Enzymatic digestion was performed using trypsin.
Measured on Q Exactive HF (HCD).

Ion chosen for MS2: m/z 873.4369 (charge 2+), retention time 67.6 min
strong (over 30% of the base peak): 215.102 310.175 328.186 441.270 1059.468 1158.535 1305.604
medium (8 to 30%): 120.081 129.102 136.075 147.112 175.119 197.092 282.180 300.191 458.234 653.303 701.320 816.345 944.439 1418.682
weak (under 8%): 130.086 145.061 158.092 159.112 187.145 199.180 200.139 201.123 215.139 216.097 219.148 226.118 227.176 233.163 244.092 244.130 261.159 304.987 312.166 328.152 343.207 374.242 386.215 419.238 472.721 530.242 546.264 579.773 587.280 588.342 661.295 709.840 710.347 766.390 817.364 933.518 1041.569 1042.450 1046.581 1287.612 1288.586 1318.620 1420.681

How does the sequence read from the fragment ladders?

The precursor's neutral mass is 1744.859 Da, given m/z 873.4369 and charge 2+.

y series, C-terminal end first, starting from the mass of water plus a proton (19.018):
y1 175.119: +156.101 = R
y(n) 458.234: +283.115 = possibly P + W (order not shown)
y(n) 587.280: +129.046 = E
y(n) 701.320: +114.040 = N
y(n) 816.345: +115.025 = D
y(n) 944.439: +128.094 = K
y(n) 1059.468: +115.029 = D
y(n) 1158.535: +99.067 = V
y(n) 1305.604: +147.069 = F
y(n) 1418.682: +113.078 = L/I
From the last y ion to the intact peptide (MH+): 327.18 = residues not identified by this step

b-ion series, N-terminus onward, starting at 1.007 (a proton):
b2 215.102: +214.095 = possibly D + V (order not shown)
b3 328.186: +113.084 = L/I
b4 441.270: +113.084 = L/I
b5 588.342: +147.072 = F

Partial sequence: <gap 214.095>LLFVDKDNE<gap 283.115>R. Mass does not tell L from I, so L stands for either.

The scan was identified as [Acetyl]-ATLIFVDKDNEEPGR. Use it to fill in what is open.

214.095 = [Acetyl]-AT (calculated 214.095)
283.115 = EPG (calculated 283.117)
Peptide mass: 1744.863 Da (calculated).

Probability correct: 99%
Peak labels: y1 (175.119), y4 (458.234), y5 (587.280), y6 (701.320), y7 (816.345), y8 (944.439), y8(2+) (472.721), y9 (1059.468), y9(2+) (530.242), y10 (1158.535), y10(2+) (579.773), y11 (1305.604), y11(2+) (653.303), y12 (1418.682), y12(2+) (709.840), y13(2+) (766.390), b2 (215.102), b3 (328.186), b4 (441.270), b5 (588.342), y1-17 (158.092), y3-17 (312.166), y9-17 (1042.450), y11-17 (1288.586), b2-18 (197.092), b3-18 (310.175), a3 (300.191), internal-TL-28 (187.145), internal-LI-28 (199.180), internal-TL (215.139), internal-NE-28 (216.097), internal-LI (227.176), internal-IF-28 (233.163), internal-NE (244.092), internal-DK (244.130), internal-IF (261.159), internal-LIF (374.242), imm. F (120.081), y12(2+) isotope (710.347)